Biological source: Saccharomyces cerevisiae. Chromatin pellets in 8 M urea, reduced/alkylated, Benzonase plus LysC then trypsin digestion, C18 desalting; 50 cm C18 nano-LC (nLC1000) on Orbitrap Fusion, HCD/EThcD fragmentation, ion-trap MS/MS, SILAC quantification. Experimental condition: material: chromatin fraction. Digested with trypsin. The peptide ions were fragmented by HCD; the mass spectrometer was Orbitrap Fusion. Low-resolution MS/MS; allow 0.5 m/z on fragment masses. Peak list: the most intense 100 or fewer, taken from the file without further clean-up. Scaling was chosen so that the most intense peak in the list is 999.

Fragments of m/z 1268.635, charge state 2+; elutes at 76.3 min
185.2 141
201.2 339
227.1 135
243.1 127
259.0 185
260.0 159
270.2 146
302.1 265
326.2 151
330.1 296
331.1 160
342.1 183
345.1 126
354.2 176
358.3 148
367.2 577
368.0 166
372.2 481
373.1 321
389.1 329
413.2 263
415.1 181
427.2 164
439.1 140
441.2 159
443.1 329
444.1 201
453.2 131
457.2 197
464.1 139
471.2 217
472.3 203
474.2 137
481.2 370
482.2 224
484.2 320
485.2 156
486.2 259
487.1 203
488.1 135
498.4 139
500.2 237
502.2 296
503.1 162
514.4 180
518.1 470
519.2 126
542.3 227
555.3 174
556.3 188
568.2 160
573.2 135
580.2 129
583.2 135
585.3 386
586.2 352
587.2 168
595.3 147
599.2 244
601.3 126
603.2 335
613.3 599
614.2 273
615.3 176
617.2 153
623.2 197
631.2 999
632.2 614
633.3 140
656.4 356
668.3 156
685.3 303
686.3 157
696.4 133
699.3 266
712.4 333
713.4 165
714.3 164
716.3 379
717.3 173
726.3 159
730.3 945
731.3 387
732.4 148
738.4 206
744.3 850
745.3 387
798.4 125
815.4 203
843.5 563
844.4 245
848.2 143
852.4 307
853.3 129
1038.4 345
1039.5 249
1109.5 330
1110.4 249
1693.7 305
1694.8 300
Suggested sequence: IGMAEEIVPLFQVAWNDAANPDK[Label:13C(6)15N(2)] (firm)
Modifications: a heavy SILAC label on K23
Chemical formula: C108[13C]6H174N26[15N]2O35S
Theoretical neutral mass: 2535.2559 Da
Explained intensity: 38%
Source protein: Acetyl-CoA carboxylase (ACC1, Q00955)
Protein positions: 1629-1651
Order taken from the database: I1-M3, A4-E5, P9-V13, D22-K23
Fragment annotation: 270.2: y2, 302.1: b3, 345.1: a4, 367.2: y3, 368.0: y3 M+1, 464.1: y4-NH3, 474.2: a5, 481.2: y4, 484.2: b5-H2O, 502.2: b5, 603.2: a6, 613.3: b6-H2O, 614.2: b6-H2O M+1, 623.2: y6, 631.2: b6, 726.3: b7-H2O, 738.4: y7, 744.3: b7, 745.3: b7 M+1, 815.4: a8, 843.5: b8, 844.4: b8 M+1, 852.4: y8, 853.3: y8 M+1, 1038.4: y9, 1039.5: y9 M+1, 1109.5: y10, 1110.4: y10 M+1, 1693.7: y15, 1694.8: y15 M+1